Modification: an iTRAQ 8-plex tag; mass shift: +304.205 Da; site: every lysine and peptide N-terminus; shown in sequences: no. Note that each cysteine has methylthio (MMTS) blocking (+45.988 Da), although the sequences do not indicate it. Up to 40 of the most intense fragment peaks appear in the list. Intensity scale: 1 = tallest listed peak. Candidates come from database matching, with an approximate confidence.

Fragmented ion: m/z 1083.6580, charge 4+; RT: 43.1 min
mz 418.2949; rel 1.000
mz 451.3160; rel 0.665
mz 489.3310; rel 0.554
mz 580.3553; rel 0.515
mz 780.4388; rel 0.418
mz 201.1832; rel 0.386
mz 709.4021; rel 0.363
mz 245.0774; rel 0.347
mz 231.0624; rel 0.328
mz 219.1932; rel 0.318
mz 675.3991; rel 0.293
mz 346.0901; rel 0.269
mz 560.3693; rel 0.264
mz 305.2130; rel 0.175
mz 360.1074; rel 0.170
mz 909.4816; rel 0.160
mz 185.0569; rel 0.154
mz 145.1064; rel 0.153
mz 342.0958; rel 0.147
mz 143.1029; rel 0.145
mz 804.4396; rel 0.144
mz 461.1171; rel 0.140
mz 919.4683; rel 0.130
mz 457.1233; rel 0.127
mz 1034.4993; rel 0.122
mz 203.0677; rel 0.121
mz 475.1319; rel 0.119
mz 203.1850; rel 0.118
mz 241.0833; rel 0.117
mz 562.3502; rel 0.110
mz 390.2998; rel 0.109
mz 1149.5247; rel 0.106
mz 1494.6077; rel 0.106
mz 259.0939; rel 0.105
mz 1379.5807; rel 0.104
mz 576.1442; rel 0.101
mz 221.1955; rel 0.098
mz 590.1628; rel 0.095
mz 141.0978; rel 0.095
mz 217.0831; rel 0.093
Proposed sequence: LAADEDDDDDDEEDDDEDDDDDDFDDEEAEEK [90%]
Molecular formula: C156[13C]14H243N39[15N]2O91
Backbone bonds with an ion: 15 of 31
Protein's organism: Homo sapiens
Order taken from the database: E12-E27
Ion assignments:
- 418.2949: b1
- 451.3160: y1
- 489.3310: b2
- 580.3553: y2
- 780.4388: y4
- 709.4021: y3
- 245.0774: DE internal
- 231.0624: DD internal
- 675.3991: b4
- 346.0901: DDD internal
- 560.3693: b3
- 305.2130: intact tag
- 909.4816: y5
- 804.4396: b5
- 461.1171: DDDD internal
- 919.4683: b6
- 1034.4993: b7
- 203.0677: DD-CO internal
- 475.1319: DEDD internal
- 241.0833: EE-H2O internal
- 562.3502: y2-H2O
- 390.2998: a1
- 1149.5247: b8
- 1494.6077: b11
- 259.0939: EE internal
- 1379.5807: b10
- 217.0831: DE-CO internal

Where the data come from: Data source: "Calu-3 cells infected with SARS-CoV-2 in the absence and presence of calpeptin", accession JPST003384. Source organism: Homo sapiens. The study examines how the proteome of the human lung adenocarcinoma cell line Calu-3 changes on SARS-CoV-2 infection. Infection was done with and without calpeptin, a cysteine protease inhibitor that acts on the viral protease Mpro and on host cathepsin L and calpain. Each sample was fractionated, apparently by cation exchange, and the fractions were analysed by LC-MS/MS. Conditions of this sample: strain: Calu-3; material: cells. Proteins were cut into peptides with trypsin. Acquisition was done on TripleTOF 5600.